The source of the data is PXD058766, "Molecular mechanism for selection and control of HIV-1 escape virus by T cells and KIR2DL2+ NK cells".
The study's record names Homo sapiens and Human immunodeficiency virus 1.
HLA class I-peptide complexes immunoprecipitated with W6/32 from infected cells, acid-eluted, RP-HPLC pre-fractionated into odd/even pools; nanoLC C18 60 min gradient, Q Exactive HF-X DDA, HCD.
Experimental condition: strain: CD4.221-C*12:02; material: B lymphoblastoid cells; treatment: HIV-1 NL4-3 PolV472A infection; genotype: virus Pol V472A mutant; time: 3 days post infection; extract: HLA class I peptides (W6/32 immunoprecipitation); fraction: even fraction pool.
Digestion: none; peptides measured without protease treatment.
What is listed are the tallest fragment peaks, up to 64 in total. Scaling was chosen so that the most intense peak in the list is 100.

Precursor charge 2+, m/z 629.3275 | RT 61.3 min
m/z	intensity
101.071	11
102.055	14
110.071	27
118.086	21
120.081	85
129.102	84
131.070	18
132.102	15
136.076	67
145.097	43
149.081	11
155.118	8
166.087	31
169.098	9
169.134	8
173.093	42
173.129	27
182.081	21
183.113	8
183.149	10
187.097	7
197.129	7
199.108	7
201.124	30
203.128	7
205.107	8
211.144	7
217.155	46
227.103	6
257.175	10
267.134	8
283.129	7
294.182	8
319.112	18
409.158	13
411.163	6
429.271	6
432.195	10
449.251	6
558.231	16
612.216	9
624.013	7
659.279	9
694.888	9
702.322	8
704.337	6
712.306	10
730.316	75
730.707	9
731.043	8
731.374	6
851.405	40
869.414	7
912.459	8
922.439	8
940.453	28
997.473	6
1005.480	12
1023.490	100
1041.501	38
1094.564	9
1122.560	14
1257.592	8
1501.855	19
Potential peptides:
* TAFDSHAPLTVV (0.99)
Precursor error: +0.3 ppm
Protein match: Low-density lipoprotein receptor-related protein 12 (LRP12, Q9Y561)
Protein positions: 333-344
Taxon: Homo sapiens
What each peak is: 110.071 [imm H], 118.086 [y1], 120.081 [imm F], 145.097 [a2], 169.098 [internal-AP], 173.093 [b2], 173.129 [internal-TV-CO], 183.113 [internal-TV-H2O], 183.149 [internal-PL-CO], 201.124 [internal-TV], 211.144 [internal-PL], 217.155 [y2], 411.163 [internal-DSHA], 659.279 [b6], 702.322 [a7], 712.306 [b7-H2O], 730.316 [b7], 912.459 [a9], 922.439 [b9-H2O], 940.453 [b9], 1023.490 [b10-H2O], 1041.501 [b10], 1122.560 [b11-H2O]